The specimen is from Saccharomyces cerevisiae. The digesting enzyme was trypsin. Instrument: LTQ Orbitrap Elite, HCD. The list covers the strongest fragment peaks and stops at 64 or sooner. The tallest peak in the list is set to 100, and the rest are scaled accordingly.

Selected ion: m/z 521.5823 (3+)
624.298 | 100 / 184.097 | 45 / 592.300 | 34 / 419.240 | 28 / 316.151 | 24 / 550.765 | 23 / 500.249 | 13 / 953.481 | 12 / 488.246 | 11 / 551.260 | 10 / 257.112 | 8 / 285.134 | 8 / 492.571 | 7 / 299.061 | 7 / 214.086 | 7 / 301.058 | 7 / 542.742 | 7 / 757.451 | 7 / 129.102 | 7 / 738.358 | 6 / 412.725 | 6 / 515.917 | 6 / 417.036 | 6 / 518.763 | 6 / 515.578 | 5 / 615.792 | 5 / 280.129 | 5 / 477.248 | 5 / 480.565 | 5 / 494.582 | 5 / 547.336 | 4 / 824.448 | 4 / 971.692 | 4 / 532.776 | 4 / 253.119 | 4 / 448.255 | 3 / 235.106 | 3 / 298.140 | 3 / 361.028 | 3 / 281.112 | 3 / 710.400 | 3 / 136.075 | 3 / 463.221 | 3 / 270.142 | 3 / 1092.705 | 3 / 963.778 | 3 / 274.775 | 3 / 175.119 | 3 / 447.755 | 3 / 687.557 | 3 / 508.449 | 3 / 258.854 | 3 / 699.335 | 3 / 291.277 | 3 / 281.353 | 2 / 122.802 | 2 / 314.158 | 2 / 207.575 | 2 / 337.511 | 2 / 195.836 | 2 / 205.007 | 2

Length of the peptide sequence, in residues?
Peptide length = 11 residues.

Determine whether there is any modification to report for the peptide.
Yes. The peptide carries the following: succinylation on K2 and oxidation on M4.

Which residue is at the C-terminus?
R (arginine).

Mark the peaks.
175.119 (y1 +R), 419.240 (y3 +PF), 547.336 (y4 +K), 710.400 (y5 +Y), 824.448 (y6 +N), 412.725 (y6(2+)), 953.481 (y7 +E), 477.248 (y7(2+)), 550.765 (y8(2+) +M(ox)), 624.298 (y9(2+) +F), 738.358 (y10(2+) +K(succ)), 492.571 (y10(3+)), 316.151 (b2 +SK(succ)), 463.221 (b3 +F), 518.763 (y8-64(2+)), 592.300 (y9-64(2+)), 615.792 (y9-17(2+)), 298.140 (b2-18), 500.249 (p-64(3+)), 515.578 (p-18(3+)), 136.075 (Imm-Y), 515.917 (p-18(3+) iso1)

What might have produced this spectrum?
SK(succ)FM(ox)ENYKPFR
Confidence: 90%